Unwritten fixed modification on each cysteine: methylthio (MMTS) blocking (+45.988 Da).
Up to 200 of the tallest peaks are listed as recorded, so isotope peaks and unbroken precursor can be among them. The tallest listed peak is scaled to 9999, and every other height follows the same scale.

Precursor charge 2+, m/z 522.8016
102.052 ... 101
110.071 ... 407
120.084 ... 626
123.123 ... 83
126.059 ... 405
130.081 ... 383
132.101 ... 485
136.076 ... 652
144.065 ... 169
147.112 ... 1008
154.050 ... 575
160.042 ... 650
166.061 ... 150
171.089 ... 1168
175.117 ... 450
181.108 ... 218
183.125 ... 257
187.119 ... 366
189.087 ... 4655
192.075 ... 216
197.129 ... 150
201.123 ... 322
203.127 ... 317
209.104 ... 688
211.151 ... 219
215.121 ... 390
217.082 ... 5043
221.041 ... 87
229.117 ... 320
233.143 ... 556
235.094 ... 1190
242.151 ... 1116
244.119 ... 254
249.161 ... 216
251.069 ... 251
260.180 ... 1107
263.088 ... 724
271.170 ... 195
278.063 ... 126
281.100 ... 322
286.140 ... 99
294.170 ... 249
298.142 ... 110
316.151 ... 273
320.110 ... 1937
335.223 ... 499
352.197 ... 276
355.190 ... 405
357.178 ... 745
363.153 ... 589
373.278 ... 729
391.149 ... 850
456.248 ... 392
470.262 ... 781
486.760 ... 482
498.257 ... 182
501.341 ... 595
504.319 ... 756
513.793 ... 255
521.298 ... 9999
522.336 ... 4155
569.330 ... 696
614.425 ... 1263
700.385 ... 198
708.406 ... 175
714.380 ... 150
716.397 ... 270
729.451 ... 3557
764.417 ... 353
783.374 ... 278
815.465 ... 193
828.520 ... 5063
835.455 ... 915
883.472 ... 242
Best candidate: SEVDLQLIK (0.99)
Modifications: none | Formula: C46H81N11O16 | Matched intensity: 41% | Taxon: Heligmosomoides polygyrus
What each peak is: 147.11 (y1), 189.09 (a2), 201.12 (int(EV-CO)), 217.08 (b2), 229.12 (int(EV)), 242.15 (int(LQ)), 298.14 (b3-H2O), 316.15 (b3), 357.18 (int(DLQ)), 373.28 (y3), 456.25 (int(VDLQ)), 470.26 (int(DLQL)), 501.34 (y4), 513.79 (prec-H2O++), 614.43 (y5), 729.45 (y6), 828.52 (y7)

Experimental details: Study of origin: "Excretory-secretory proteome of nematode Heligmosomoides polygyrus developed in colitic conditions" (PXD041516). Sample from Heligmosomoides polygyrus bakeri. Conditions of this sample: material: excretory-secretory products; time: L4 stage (6 days post infection). Protease used: trypsin. Note that the instrument was LTQ Orbitrap Elite.